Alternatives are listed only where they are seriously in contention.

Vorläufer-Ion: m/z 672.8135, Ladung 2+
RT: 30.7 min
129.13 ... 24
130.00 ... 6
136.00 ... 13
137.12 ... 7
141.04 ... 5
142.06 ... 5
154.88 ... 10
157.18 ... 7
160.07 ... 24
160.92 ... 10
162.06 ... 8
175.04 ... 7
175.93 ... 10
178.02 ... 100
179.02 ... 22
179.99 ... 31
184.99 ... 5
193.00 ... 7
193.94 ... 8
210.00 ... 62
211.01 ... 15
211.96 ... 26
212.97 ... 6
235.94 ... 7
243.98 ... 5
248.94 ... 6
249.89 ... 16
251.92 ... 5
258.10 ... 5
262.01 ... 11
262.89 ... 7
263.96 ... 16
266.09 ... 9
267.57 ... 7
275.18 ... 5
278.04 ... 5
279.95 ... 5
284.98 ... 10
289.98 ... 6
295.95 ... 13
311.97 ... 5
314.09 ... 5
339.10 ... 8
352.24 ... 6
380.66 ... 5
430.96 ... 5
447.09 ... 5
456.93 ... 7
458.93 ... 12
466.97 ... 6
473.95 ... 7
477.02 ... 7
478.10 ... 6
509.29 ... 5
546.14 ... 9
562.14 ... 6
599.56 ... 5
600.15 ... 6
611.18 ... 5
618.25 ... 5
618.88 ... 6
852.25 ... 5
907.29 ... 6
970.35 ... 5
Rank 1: not identified
Neutral mass: 1343.612 Da

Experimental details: The digest was prepared with trypsin. The experiment used HCD for fragmentation. Fragments were measured at unit resolution, so match them within 0.5 m/z.